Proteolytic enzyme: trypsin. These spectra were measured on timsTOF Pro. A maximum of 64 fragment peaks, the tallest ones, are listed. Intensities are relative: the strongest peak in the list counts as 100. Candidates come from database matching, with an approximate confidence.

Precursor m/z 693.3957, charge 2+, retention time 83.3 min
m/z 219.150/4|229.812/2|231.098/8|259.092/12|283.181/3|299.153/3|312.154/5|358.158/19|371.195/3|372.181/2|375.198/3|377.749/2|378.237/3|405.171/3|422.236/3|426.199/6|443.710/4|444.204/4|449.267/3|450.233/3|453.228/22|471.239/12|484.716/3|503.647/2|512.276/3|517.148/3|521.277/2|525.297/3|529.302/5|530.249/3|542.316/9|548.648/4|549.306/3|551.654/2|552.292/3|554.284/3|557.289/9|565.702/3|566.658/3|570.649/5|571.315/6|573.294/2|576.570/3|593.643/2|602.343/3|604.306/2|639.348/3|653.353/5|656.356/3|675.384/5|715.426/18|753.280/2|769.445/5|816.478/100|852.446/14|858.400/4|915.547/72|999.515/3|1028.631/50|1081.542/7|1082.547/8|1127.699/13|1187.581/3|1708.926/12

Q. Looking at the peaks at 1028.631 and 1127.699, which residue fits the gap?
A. Observed difference: 99.068. Matching residue: valine (V). Residue mass: 99.068.

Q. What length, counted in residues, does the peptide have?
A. Its length is 12 residues.

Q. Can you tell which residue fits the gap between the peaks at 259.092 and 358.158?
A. The spacing comes out at 99.066. That corresponds to valine (V), residue mass 99.068.

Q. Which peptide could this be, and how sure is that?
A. EEVLVTLNDLIK
Posterior probability: 99%

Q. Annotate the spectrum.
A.
| m/z | ion |
|---|---|
| 602.34 | y(5) |
| 715.43 | y(6) |
| 816.48 | y(7) |
| 915.55 | y(8) |
| 1028.63 | y(9) |
| 1127.70 | y(10) |
| 259.09 | b(2) |
| 358.16 | b(3) |
| 471.24 | b(4) |
| 449.27 | y(8)-H2O++ |
| 453.23 | b(4)-H2O |
| 552.29 | b(5)-H2O |
| 653.35 | b(6)-H2O |
| 231.10 | a(2) |
| 444.20 | int TLND |

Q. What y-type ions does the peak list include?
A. y5, y6, y7, y8, y9 and y10.

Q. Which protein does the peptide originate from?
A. Cytoskeleton associated protein 2 (CKAP2, A0A3Q1M1T4), residues 457 to 468.

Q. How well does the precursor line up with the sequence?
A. A theoretical m/z of 693.3979 puts the error at -3.2 ppm.

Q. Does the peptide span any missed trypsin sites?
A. Zero missed sites.